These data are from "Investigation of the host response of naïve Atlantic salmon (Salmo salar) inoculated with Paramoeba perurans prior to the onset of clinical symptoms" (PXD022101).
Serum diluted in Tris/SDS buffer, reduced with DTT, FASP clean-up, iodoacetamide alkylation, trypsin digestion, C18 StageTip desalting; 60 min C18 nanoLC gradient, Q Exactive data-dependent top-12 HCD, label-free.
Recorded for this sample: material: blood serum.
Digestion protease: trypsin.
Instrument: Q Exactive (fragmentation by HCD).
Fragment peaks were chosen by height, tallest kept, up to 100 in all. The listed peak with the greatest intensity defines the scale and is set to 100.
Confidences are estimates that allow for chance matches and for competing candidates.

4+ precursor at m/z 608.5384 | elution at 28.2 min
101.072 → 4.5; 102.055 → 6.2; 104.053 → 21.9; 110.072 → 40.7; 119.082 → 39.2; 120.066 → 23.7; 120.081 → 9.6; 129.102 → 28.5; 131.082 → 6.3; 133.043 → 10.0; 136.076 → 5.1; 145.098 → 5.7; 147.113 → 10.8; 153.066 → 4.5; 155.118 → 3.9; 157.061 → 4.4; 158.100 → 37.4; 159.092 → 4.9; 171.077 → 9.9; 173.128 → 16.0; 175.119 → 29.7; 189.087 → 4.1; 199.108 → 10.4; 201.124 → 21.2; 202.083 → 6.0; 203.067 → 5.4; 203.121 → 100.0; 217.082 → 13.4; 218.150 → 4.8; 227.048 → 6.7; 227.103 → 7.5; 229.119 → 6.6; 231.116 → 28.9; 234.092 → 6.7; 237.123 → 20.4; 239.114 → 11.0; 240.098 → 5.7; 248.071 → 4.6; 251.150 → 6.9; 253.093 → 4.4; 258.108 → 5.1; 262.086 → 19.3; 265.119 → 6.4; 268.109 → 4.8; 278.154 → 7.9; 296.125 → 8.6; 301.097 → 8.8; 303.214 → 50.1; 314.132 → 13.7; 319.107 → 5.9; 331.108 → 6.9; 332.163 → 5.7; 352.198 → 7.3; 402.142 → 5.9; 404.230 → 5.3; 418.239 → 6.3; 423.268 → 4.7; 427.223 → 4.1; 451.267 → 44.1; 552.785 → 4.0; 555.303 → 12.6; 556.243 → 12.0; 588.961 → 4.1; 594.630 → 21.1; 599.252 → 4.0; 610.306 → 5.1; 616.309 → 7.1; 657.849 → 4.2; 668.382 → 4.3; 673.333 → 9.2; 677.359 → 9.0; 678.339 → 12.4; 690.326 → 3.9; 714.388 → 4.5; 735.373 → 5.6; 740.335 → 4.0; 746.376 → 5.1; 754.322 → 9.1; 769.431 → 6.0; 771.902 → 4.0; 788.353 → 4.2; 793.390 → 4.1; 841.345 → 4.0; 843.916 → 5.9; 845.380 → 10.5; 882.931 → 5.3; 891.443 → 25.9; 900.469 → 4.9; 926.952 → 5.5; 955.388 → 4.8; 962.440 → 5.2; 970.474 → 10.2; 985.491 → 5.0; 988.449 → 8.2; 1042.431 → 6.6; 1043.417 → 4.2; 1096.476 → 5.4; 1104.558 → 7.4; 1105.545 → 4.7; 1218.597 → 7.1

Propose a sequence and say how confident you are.
#1 MVTC(+57.02)SAPTDIHNGFMTIHDKR, 99%

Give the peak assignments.
104.05: immonium M, 110.07: immonium H, 120.08: immonium F, 133.04: immonium C(cam), 175.12: y1+, 203.12: a2+, 231.12: b2+, 278.15: y4++, 296.13: internal-PTD-H2O, 301.10: internal-C(+57.02)SA-H2O, 303.21: y2+, 314.13: internal-PTD, 319.11: internal-C(+57.02)SA, 332.16: b3+, 352.20: internal-TIH, 418.24: y3+, 552.79: y9++, 555.30: y4+, 594.63: y15+++, 668.38: y5+, 678.34: y11++, 769.43: y6+, 882.93: y15-NH3++, 891.44: y15++, 900.47: y7+, 926.95: y16++, 970.47: y17++, 1104.56: y9+, 1218.60: y10+

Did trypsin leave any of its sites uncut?
Cleavage was missed after K20, for a total of 1.

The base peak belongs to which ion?
m/z 203.121 = a2+; the first 2 residues (MV), charge 1+, minus CO.

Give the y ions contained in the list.
y1, y2, y3, y4, y5, y6, y7, y9, y10, y11, y15, y16 and y17.

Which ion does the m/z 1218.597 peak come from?
For m/z 1218.597, the assignment is y10+: the last 10 residues (NGFMTIHDKR), charge 1+.